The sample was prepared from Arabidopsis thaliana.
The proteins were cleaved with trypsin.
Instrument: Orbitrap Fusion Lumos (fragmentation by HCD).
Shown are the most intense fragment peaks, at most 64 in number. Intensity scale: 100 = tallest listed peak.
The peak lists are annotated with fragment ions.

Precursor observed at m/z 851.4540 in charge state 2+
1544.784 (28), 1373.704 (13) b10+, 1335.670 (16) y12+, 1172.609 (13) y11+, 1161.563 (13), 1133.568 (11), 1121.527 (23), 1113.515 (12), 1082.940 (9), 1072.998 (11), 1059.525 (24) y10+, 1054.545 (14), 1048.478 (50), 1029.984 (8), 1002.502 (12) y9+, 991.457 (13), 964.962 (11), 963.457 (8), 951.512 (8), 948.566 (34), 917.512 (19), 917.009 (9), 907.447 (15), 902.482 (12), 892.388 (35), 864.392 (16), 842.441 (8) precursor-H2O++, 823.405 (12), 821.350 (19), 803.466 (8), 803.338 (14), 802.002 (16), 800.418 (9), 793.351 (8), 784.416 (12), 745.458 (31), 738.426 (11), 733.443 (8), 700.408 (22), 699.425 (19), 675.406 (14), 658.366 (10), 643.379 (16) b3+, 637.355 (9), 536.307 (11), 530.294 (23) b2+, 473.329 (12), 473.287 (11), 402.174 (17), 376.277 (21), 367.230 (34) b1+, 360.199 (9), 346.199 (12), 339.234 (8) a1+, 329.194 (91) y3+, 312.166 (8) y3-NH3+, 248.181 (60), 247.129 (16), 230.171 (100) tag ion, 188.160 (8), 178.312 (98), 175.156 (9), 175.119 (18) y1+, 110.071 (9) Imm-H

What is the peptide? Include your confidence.
(tmt)-HYLGPFTNVDGPR
Assignment confidence: 99%

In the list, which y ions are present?
y1, y3, y9, y10, y11 and y12.

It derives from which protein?
3-oxo-Delta(4,5)-steroid 5-beta-reductase (VEP1, Q9STX2), residues 148 to 160; the same sequence is also encoded elsewhere (other genes: 2).